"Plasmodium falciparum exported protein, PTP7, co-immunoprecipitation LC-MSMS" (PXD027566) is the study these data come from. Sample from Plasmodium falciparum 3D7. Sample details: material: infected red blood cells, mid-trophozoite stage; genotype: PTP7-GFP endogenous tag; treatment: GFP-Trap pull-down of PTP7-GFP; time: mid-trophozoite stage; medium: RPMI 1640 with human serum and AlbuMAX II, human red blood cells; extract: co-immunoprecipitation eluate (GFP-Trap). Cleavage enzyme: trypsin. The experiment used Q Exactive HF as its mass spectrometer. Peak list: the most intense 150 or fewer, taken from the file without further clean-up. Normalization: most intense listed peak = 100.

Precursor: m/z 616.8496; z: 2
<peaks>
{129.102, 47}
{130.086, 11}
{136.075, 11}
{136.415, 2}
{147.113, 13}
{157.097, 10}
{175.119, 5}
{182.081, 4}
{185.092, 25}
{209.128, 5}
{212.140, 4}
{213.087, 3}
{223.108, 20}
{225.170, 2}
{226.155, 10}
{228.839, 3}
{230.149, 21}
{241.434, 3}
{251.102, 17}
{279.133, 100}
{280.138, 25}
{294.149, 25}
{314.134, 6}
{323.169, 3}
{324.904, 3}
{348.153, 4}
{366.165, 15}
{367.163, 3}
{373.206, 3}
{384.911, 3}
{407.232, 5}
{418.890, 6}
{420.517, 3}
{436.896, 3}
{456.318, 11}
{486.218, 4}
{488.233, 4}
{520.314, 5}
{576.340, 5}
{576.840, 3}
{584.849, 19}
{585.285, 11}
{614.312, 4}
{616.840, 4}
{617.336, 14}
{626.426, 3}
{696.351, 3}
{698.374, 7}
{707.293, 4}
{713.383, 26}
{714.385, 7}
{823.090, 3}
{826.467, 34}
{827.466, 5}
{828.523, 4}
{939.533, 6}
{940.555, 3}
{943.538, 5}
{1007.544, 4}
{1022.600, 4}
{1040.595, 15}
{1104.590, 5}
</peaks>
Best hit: KPDTTAVIIM(ox)K (confident)
Mods: oxidation on M10
Formula: C54H97N13O17S
Precursor mass error: +0.0 ppm
Explained intensity: 48%
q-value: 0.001
Source protein: 60S ribosomal protein L38 (PF3D7_1130100, Q8II62)
Location: 17-27
Organism: Plasmodium falciparum
Measured neutral mass: 1231.685 Da
Residues whose order the peaks leave open: D3-A6
Marked peaks: y1-H2O 129.102; b8 826.467; b7 713.383; y2 294.149; y2-CH4SO 230.149; prec-CH4SO^2 584.849; y10-CH4SO 1040.595; y1 147.113; internal PDTTAV 585.285; y1-NH3 130.086; y4-CH4SO 456.318; b2 226.155; b7 13C 714.385; internal PDT 314.134; y10 1104.590; y4 520.314; y3 407.232; b2-NH3 209.128; b8 13C 827.466; internal PDTTA 486.218; y8-CH4SO 828.523; y9 1007.544; b6 614.312; b7-NH3 696.351; y6-CH4SO 626.426; internal TTAV 373.206; b3-H2O 323.169